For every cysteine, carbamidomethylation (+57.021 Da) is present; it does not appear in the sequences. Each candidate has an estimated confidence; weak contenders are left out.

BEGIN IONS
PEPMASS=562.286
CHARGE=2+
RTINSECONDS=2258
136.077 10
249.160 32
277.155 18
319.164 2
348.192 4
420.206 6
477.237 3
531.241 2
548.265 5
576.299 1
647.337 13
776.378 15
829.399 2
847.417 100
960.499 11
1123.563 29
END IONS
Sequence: YLAEVQTGDK (very strong, 99%)
Elemental formula: C49H78N12O18
Calculated monoisotopic mass: 1122.5557 Da
Explained intensity: 100%
Precursor neutral mass: 1122.557 Da
Residues whose order the peaks leave open: G8-K10
What each peak is:
319.164  y3
420.206  y4
548.265  y5
647.337  y6
776.378  y7
847.417  y8
960.499  y9
277.155  b2
348.192  b3
477.237  b4
576.299  b5
531.241  y5-NH3
829.399  y8-H2O
249.160  a2
1123.563  prec
136.077  imm. Y

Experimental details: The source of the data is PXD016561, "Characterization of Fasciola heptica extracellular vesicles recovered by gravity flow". The sample was sourced from Fasciola hepatica. Extracellular vesicles from 5 h adult worm excretory-secretory culture, concentrated by gravity flow dialysis (1000 kDa) and 0.2 µm filtered; in-solution trypsin digestion, C18 stage tip, nanoLC-ESI-MS/MS on Orbitrap Fusion, Mascot/Scaffold search. The sample: material: extracellular vesicles from excretory-secretory products; time: adult stage, 5 h culture; extract: gravity flow dialysis isolation. Proteolytic enzyme: trypsin.